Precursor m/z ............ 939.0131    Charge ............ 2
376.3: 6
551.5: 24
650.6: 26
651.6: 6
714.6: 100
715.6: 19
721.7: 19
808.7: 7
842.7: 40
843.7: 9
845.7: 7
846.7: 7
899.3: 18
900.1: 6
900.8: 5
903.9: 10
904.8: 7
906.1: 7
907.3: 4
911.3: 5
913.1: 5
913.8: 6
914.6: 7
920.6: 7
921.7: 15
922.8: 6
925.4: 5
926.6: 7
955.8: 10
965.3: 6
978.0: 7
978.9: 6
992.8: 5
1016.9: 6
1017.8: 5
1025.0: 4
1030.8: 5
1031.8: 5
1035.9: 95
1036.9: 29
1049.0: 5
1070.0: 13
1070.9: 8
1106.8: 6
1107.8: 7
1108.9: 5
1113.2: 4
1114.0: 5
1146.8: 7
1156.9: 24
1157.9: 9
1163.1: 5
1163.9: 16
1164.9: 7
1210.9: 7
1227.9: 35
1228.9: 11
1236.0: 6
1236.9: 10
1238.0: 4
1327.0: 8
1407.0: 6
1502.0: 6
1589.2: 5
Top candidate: [Gln->pyro-Glu]-QIVNLVASNIQPLQSGGR
Confidence: 0.99
Could also be: none close
Modifications: cyclisation to pyroglutamate on the N-terminus | Backbone bonds with an ion: 9 of 17 | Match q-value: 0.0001 | Precursor neutral mass: 1876.012 Da | Order taken from the database: Q1-L5, P12-Q14, G16-R18
Interpreted peaks:
376.3: 6 "y4"
551.5: 24 "b5"
650.6: 26 "b6"
651.6: 6 "b6 isotope"
714.6: 100 "y7"
715.6: 19 "y7 isotope"
721.7: 19 "b7"
808.7: 7 "b8"
842.7: 40 "y8"
843.7: 9 "y8 isotope"
845.7: 7 "?"
846.7: 7 "?"
899.3: 18 "?"
900.1: 6 "?"
900.8: 5 "?"
903.9: 10 "?"
904.8: 7 "?"
906.1: 7 "?"
907.3: 4 "?"
911.3: 5 "?"
913.1: 5 "?"
913.8: 6 "?"
914.6: 7 "?"
920.6: 7 "?"
921.7: 15 "?"
922.8: 6 "b9"
925.4: 5 "?"
926.6: 7 "?"
955.8: 10 "y9"
965.3: 6 "?"
978.0: 7 "?"
978.9: 6 "?"
992.8: 5 "?"
1016.9: 6 "?"
1017.8: 5 "?"
1025.0: 4 "?"
1030.8: 5 "?"
1031.8: 5 "?"
1035.9: 95 "b10"
1036.9: 29 "b10 isotope"
1049.0: 5 "?"
1070.0: 13 "y10"
1070.9: 8 "y10 isotope"
1106.8: 6 "?"
1107.8: 7 "?"
1108.9: 5 "?"
1113.2: 4 "?"
1114.0: 5 "?"
1146.8: 7 "b11-NH3"
1156.9: 24 "y11"
1157.9: 9 "y11 isotope"
1163.1: 5 "?"
1163.9: 16 "b11"
1164.9: 7 "b11 isotope"
1210.9: 7 "y12-NH3"
1227.9: 35 "y12"
1228.9: 11 "y12 isotope"
1236.0: 6 "?"
1236.9: 10 "?"
1238.0: 4 "?"
1327.0: 8 "y13"
1407.0: 6 "?"
1502.0: 6 "b14"
1589.2: 5 "b15"

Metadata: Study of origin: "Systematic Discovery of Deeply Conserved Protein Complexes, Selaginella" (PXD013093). Sampled organism(s): Selaginella moellendorffii. Conditions of this sample: run type: fraction series; material: green tissue; extract: native protein extract, size exclusion chromatography; fraction: SEC fraction 26. The proteins underwent trypsin digestion. Note that the instrument was Orbitrap Fusion Lumos. Fragments were measured at unit resolution, so match them within 0.5 m/z.